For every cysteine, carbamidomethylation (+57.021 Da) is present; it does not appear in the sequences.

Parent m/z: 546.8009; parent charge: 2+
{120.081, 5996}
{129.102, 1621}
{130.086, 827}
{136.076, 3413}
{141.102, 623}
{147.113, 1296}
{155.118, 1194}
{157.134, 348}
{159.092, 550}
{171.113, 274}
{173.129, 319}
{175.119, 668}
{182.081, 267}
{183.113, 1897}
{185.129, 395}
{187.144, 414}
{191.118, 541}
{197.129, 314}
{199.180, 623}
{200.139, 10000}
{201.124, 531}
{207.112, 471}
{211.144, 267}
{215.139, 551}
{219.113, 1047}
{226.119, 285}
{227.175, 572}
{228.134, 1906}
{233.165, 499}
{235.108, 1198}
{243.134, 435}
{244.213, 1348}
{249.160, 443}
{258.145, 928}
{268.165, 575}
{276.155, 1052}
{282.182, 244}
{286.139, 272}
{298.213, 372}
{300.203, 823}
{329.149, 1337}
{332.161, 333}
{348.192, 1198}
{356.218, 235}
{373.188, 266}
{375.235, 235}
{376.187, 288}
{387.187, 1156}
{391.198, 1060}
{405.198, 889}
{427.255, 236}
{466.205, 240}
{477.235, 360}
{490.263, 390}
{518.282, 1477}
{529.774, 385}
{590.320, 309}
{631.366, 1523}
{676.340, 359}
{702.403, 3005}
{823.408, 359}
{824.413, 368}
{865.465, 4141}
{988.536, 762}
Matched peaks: y1 147.113; y2 276.155; y3 405.198; y4 518.282; y5 631.366; y6 702.403; y7 865.465; b2 228.134; b3 391.198; y1-H2O 129.102; y1-NH3 130.086; y2-H2O 258.145; y3-H2O 387.187; b3-H2O 373.188; a2 200.139; int. AL-CO 157.134; int. AL 185.129; int. LL-CO 199.180; int. YA-CO 207.112; int. LE-CO 215.139; int. LL 227.175; int. YA 235.108; int. LE 243.134; int. ALL 298.213; int. LYA 348.192; int. LLE 356.218; int. ALLE 427.255; immonium Y 136.076
Proposed sequence: NLYALLEEK
Confidence: firm, 99%
Mods: none
Formula: C50H81N11O16
Share of listed intensity explained: 62%

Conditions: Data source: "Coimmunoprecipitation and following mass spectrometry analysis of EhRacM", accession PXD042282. The sample was prepared from Entamoeba histolytica HM-1:IMSS. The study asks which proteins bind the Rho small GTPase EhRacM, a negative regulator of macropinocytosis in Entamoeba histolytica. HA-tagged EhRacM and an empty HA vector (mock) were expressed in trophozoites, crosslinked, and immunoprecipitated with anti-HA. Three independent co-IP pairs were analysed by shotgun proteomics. Experimental condition: strain: HM-1:IMSS; material: trophozoites; genotype: HA-EhRacM overexpression; treatment: DSP crosslinking; medium: BIS medium; extract: anti-HA co-immunoprecipitation eluate. The peptides result from digestion with trypsin. Mass spectrometer: Orbitrap Fusion Lumos.